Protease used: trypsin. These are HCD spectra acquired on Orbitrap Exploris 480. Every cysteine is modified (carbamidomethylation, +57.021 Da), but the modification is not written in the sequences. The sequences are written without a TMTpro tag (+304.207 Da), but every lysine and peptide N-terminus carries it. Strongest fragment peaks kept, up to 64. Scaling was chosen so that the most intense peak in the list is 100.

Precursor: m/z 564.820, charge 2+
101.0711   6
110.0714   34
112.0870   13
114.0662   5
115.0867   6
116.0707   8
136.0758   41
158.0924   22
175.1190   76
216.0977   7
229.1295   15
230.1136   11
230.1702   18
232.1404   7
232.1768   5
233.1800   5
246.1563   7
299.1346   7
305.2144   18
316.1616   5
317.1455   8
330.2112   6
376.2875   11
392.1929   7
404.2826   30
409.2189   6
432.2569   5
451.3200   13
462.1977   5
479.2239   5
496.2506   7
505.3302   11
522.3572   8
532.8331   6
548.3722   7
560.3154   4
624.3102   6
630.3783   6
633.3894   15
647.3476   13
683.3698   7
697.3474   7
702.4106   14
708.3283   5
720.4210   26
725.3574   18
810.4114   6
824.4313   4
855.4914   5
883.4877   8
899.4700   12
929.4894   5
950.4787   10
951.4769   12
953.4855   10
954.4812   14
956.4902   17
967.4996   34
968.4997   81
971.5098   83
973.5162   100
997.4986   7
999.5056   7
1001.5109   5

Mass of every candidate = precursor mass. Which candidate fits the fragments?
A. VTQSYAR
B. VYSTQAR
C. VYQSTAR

(A)

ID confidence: 99%
Fragment annotation: 101.0711 = Q immonium, 112.0870 = R-NH3 immonium, 136.0758 = Y immonium, 158.0924 = y1-NH3, 175.1190 = y1, 229.1295 = y2-NH3, 246.1563 = y2, 299.1346 = int TQS-H2O, 305.2144 = whole tag, 317.1455 = int TQS, 376.2875 = a1, 392.1929 = y3-NH3, 404.2826 = b1, 409.2189 = y3, 479.2239 = y4-NH3, 496.2506 = y4, 505.3302 = b2, 624.3102 = y5, 633.3894 = b3, 702.4106 = b4-H2O, 708.3283 = y6-NH3, 720.4210 = b4, 725.3574 = y6, 855.4914 = a5, 883.4877 = b5